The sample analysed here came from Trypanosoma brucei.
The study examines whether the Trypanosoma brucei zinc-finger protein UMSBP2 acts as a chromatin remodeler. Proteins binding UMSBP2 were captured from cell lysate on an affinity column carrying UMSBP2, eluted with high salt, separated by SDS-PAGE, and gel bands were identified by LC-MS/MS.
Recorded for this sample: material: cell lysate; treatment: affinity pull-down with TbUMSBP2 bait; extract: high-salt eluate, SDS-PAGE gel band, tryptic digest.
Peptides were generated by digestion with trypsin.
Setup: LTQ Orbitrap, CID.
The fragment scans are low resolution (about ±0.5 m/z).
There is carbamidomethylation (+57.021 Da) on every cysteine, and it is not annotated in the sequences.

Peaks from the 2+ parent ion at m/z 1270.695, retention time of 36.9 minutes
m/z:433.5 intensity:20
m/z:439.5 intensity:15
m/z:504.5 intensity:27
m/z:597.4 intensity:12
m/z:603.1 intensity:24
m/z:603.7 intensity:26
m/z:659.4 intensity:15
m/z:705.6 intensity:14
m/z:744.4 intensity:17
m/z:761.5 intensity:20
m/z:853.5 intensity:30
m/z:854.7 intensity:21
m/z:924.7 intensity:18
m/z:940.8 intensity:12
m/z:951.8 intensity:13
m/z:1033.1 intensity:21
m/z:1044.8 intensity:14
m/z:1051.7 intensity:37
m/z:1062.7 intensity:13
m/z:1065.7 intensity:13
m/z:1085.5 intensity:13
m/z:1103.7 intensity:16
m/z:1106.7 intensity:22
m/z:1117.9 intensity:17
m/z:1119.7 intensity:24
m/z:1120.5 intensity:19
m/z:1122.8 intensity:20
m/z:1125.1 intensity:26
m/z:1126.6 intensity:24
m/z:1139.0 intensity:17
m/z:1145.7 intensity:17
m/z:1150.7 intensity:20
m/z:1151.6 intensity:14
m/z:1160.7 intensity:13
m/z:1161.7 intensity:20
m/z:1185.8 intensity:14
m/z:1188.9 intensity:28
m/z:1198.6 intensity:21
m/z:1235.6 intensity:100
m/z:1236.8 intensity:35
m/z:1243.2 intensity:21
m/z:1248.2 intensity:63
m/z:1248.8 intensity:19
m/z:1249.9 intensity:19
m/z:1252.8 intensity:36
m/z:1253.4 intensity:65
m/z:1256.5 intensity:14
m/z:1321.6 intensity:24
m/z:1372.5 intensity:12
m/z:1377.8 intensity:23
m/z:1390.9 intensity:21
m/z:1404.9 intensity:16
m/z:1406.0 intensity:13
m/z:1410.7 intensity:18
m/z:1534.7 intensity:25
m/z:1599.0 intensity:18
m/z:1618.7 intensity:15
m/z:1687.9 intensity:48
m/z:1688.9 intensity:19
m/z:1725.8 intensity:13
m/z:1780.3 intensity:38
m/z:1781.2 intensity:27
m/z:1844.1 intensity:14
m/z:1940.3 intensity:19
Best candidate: GYSLYLRPTVIGTGSTLSAVAGSAAK
Probability: 0.99
Modifications: none; Formula: C113H186N30O36; Monoisotopic mass: 2539.3646 Da; Cleavages seen: 10 of 25; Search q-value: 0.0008; Stretches of unproven order: G1-Y2, S3-L6, P8-T9, I11-T13, S15-L17, S18-V20, G22-K26
Fragment matches: 433.5 = y5, 504.5 = y6, 761.5 = y9, 853.5 = b7, 854.7 = b7 iso1, 1051.7 = b9, 1062.7 = y12, 1119.7 = y13, 1122.8 = a10, 1150.7 = b10, 1151.6 = b10 iso1, 1160.7 = y24^2, 1390.9 = y16, 1404.9 = b13-NH3, 1406.0 = b13-NH3 iso1, 1687.9 = y19, 1688.9 = y19 iso1, 1780.3 = b17, 1781.2 = b17 iso1, 1844.1 = y20